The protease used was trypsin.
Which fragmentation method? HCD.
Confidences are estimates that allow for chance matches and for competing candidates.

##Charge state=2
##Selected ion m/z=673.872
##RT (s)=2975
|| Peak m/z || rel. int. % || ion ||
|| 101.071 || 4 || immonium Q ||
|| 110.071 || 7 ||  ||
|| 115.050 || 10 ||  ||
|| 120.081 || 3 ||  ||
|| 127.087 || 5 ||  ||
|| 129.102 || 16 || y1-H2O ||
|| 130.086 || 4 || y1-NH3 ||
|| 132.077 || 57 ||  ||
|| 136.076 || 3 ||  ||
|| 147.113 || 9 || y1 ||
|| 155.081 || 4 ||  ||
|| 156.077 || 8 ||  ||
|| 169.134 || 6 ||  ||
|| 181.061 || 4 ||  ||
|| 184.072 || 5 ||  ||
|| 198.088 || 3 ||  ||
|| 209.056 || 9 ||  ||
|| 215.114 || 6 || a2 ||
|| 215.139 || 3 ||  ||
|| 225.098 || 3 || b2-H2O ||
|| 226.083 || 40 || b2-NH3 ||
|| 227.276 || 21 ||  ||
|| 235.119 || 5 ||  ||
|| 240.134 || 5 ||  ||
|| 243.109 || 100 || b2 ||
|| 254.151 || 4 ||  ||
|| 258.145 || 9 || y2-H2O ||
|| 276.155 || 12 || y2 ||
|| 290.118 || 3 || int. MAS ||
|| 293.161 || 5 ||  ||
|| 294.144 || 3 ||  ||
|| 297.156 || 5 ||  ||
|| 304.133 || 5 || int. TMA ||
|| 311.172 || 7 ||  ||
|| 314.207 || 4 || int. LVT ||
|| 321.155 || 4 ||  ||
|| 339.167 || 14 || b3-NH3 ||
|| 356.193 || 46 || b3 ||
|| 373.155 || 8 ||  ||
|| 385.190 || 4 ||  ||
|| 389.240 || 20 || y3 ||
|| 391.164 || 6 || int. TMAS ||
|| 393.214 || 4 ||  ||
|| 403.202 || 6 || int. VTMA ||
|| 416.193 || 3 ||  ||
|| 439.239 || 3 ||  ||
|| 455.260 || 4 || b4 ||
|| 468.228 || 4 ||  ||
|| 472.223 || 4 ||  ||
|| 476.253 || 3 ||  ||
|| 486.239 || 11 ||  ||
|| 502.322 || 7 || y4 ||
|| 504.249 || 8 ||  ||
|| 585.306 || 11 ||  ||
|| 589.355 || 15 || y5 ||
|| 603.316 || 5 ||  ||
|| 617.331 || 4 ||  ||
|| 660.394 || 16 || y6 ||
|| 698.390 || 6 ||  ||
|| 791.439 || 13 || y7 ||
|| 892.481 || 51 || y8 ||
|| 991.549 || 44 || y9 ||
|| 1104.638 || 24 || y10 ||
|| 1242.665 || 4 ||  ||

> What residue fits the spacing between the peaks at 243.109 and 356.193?
A difference of 113.084 is observed; it matches leucine or isoleucine (L/I), residue mass 113.084.

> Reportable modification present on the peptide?
None.

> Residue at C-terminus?
Lysine (K).

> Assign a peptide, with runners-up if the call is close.
NQLVTMASIIEK 99%

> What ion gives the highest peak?
The signal at m/z 243.109 corresponds to b2, namely the first 2 residues (NQ), charge 1+.